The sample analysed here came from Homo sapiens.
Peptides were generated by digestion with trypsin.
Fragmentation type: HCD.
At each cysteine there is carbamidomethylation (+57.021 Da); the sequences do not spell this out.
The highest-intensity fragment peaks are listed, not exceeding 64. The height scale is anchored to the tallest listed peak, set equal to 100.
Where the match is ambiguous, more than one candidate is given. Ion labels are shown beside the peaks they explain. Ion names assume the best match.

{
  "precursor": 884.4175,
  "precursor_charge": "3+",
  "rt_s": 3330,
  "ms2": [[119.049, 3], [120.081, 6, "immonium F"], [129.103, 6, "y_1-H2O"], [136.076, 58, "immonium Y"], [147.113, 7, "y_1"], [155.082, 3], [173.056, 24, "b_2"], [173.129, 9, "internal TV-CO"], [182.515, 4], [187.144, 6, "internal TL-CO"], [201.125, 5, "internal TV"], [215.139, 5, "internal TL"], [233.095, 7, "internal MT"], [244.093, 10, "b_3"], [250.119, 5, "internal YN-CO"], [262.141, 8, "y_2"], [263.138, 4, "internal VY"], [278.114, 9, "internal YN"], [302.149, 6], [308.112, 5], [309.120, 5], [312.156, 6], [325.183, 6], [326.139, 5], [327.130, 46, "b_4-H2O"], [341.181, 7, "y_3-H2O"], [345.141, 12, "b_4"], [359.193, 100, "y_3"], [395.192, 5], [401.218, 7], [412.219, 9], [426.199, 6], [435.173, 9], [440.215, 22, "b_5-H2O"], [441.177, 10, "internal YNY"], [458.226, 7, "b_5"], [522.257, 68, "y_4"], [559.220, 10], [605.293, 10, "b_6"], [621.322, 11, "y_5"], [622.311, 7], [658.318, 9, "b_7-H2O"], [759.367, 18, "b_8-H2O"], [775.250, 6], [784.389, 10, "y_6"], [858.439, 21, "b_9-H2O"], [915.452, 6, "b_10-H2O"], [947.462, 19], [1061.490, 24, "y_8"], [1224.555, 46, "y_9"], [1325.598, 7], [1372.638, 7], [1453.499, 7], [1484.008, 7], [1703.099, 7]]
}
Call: DGATLFATVGYMTVYNYYVYPDK (0.99)
PTMs: none
Formula: C125H175N25O37S
Theoretical neutral mass: 2650.2301 Da
Mass error: +0.2 ppm
Matched intensity: 79%
Bond coverage: 13 of 22
Protein match: Histone acetyltransferase type B catalytic subunit (HAT1, O14929)